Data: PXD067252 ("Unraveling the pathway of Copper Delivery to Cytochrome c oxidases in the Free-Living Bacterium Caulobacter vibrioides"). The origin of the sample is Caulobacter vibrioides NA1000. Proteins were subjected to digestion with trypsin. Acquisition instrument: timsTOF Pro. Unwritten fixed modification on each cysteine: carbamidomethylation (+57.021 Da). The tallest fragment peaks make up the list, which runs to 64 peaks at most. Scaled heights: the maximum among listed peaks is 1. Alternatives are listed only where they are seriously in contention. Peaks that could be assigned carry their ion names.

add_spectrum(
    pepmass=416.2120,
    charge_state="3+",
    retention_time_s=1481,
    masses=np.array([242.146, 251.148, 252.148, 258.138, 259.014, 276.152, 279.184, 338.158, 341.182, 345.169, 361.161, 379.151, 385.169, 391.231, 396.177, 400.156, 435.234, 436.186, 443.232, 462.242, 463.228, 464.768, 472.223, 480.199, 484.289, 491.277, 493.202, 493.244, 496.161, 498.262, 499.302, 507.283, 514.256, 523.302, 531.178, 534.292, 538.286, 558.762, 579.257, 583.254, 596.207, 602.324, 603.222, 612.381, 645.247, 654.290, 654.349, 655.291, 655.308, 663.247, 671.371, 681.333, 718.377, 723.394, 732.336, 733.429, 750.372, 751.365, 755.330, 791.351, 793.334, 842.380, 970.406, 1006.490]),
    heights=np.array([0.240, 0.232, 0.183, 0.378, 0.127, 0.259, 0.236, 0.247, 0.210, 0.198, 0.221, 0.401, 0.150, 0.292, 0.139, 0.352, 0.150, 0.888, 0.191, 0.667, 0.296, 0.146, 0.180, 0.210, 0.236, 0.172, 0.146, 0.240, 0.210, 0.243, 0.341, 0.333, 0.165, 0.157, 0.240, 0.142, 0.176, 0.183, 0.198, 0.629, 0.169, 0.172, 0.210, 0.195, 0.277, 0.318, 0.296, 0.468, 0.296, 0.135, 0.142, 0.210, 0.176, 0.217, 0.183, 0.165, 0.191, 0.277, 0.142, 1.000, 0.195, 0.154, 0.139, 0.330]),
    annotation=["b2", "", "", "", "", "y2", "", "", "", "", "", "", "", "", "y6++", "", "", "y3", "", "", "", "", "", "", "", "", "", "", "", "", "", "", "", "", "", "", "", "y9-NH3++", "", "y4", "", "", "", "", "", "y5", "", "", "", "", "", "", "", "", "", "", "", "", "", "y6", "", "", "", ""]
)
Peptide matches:
1. IQTIHAFCEK [0.99]
Modified residues: only the fixed ones; Molecular formula: C55H87N15O16S; Calculated mass: 1245.6176 Da; Error: -2.7 ppm; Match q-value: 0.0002; From protein: DNA 3'-5' helicase (addA, A0A0H3CCR6); Position in protein: 117-126; Stretches of unproven order: I1-Q2, T3-I4, E9-K10